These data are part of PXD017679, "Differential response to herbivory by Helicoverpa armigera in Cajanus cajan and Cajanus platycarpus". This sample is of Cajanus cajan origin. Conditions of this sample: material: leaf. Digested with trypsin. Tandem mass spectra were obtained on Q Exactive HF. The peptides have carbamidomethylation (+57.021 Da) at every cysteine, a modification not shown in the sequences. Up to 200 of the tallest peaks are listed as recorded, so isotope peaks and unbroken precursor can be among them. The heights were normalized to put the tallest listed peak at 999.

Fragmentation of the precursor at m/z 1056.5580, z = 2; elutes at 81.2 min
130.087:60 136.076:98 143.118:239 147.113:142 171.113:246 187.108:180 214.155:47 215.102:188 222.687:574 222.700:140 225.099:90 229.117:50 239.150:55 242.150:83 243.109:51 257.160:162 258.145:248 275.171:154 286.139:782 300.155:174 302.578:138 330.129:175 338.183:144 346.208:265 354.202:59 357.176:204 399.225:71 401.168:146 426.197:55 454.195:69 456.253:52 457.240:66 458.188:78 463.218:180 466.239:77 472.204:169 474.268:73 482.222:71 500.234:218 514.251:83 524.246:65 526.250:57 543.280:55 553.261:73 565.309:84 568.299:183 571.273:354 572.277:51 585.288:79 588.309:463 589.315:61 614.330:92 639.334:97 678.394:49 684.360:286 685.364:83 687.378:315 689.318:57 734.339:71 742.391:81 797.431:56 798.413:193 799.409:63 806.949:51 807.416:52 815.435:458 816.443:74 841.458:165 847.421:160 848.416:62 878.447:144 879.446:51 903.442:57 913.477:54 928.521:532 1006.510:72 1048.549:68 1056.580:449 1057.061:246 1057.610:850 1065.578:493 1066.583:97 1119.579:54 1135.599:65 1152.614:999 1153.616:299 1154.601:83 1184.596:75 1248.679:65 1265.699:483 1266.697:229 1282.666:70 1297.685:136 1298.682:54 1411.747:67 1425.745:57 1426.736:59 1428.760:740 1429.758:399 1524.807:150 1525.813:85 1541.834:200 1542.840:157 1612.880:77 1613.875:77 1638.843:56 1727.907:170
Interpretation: GLDVDALYISHIQVNQAQK
Match confidence: 0.99
Formula: C93H150N26O30; Calculated mass: 2111.1011 Da; Precursor error: +0.2 ppm; Bond coverage: 17 of 18; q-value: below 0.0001; Observed mass: 2111.101 Da; Residues the ladder does not order: G1-L2
Peak identities: [(147.113, "y1"), (275.171, "y2"), (346.208, "y3"), (474.268, "y4"), (588.309, "y5"), (687.378, "y6"), (815.435, "y7"), (928.521, "y8"), (1065.578, "y9"), (1152.614, "y10"), (1265.699, "y11"), (1428.760, "y12"), (1541.834, "y13"), (1612.880, "y14"), (806.949, "y14^2+"), (1727.907, "y15"), (171.113, "b2"), (286.139, "b3"), (500.234, "b5"), (571.273, "b6"), (684.360, "b7"), (847.421, "b8"), (1184.596, "b11"), (1297.685, "b12"), (1425.745, "b13"), (1524.807, "b14"), (1638.843, "b15"), (130.087, "y1-17"), (257.160, "y2-18"), (456.253, "y4-18"), (457.240, "y4-17"), (798.413, "y7-17"), (1048.549, "y9-17"), (568.299, "y10-17^2+"), (1248.679, "y11-17"), (482.222, "b5-18"), (553.261, "b6-18"), (143.118, "a2"), (258.145, "a3"), (543.280, "a6"), (187.108, "internal DV-28"), (214.155, "internal IQ-28"), (215.102, "internal DV"), (225.099, "internal SH"), (229.117, "internal LD"), (242.150, "internal IQ"), (243.109, "internal NQ"), (300.155, "internal DAL"), (330.129, "internal DVD"), (338.183, "internal ISH"), (399.225, "internal VDAL"), (401.168, "internal DVDA"), (463.218, "internal DALY"), (466.239, "internal SHIQ"), (136.076, "immonium Y"), (572.277, "b6 iso1"), (589.315, "y5 iso1"), (685.364, "b7 iso1"), (799.409, "y7-17 iso1"), (816.443, "y7 iso1"), (1066.583, "y9 iso1"), (1153.616, "y10 iso1"), (1266.697, "y11 iso1"), (1298.682, "b12 iso1"), (1429.758, "y12 iso1"), (1525.813, "b14 iso1"), (1542.840, "y13 iso1"), (1613.875, "y14 iso1")]